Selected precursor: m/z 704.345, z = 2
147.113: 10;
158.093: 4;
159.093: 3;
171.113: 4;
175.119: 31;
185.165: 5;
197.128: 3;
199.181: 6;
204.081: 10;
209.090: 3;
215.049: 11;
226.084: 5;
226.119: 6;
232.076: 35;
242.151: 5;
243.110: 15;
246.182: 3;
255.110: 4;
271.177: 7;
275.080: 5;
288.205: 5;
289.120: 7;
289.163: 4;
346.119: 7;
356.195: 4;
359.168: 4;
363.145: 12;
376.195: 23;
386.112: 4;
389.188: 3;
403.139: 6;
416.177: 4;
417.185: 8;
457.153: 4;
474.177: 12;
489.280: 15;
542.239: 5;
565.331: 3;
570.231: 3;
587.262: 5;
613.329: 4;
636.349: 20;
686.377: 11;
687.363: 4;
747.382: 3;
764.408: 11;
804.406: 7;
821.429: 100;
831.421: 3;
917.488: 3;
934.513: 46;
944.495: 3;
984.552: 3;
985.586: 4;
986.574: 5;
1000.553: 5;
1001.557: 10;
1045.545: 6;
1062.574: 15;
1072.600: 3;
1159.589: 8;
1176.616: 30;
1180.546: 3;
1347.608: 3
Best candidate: AC[Carbamidomethyl]NQLGQFLSNR
Reliability: 99%
Alternative assignments: -
Elemental formula: C58H94N20O19S; Bond coverage: 10 of 11; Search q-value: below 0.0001; Protein match: AP-2 complex subunit alpha (101739513, A0A8R1WR37); Protein's organism: Bombyx mori; Precursor neutral mass: 1406.675 Da; Residues whose order the peaks leave open: A1-C2
Explained peaks:
158.093: y1-17
171.113: LG internal
175.119: y1
204.081: a2
232.076: b2
242.151: QL internal
243.110: NQ internal
275.080: C[Carbamidomethyl]N internal
289.163: y2
346.119: b3
356.195: NQL internal
359.168: y3-17
376.195: y3
403.139: C[Carbamidomethyl]NQ internal
457.153: b4-17
474.177: b4
489.280: y4
570.231: b5-17
587.262: b5
636.349: y5
747.382: y6-17
764.408: y6
804.406: y7-17
821.429: y7
917.488: y8-17
934.513: y8
1045.545: y9-17
1062.574: y9
1159.589: y10-17
1176.616: y10

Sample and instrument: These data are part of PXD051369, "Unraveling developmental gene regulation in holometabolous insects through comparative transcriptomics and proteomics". The sample was sourced from Bombyx mori. Conditions of this sample: material: whole animal; time: pupa, day 3 post-pupation; stage: pupa. enzyme=trypsin. Instrument and fragmentation method: Orbitrap Exploris 480, HCD.